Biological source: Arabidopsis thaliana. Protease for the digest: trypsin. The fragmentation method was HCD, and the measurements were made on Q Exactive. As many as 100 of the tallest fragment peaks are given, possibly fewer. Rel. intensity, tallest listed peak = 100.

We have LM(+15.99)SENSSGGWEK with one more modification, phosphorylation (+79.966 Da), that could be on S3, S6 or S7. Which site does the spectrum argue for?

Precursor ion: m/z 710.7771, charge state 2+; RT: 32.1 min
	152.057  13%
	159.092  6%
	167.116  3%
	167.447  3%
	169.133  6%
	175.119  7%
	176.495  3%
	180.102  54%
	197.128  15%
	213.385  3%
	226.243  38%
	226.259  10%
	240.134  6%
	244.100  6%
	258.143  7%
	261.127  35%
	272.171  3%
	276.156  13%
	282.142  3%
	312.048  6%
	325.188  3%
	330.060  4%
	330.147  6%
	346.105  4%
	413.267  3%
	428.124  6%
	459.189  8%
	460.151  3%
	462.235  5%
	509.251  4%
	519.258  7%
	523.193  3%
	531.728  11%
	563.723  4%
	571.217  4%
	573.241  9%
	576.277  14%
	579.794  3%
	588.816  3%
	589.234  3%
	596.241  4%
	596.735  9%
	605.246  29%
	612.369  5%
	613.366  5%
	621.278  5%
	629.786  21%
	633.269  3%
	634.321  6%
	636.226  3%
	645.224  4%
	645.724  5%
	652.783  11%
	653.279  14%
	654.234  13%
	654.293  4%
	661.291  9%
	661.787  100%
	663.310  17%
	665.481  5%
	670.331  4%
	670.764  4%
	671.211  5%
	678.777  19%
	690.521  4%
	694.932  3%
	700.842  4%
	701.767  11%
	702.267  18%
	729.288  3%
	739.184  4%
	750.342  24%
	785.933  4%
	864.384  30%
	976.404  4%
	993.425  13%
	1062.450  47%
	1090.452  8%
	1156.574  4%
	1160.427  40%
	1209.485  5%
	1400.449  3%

With the modification at S3, the peptide reads LM(+15.99)S(+79.97)ENSSGGWEK. Putting the modification on S3 matches y7 at 750.342, y8 at 864.384 and y9 at 993.425; putting it on S6 does not. Looking at y6 at 663.310, y7 at 750.342 and y8 at 864.384, the match is with S3, not with S7.

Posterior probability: 99%
Fragment matches:
276.156,y2 +EK
462.235,y3 +W
519.258,y4 +G
576.277,y5 +G
663.310,y6 +S
750.342,y7 +S
864.384,y8 +N
993.425,y9 +E
1160.427,y10 +S(+79.97)
654.234,y11²⁺ +M(+15.99)
261.127,b2 +LM(+15.99)
428.124,b3 +S(+79.97)
671.211,b5 +EN
258.143,y2-H2O
976.404,y9-NH3
1062.450,y10-H3PO4
531.728,y10-H3PO4²⁺
1209.485,y11-H3PO4
605.246,y11-H3PO4²⁺
645.224,y11-H2O²⁺
645.724,y11-NH3²⁺
197.128,b2-CH4SO
330.147,b3-H3PO4
459.189,b4-H3PO4
661.787,precursor-H3PO4²⁺
678.777,precursor-CH4SO²⁺
701.767,precursor-H2O²⁺
702.267,precursor-NH3²⁺
159.092,imm(W)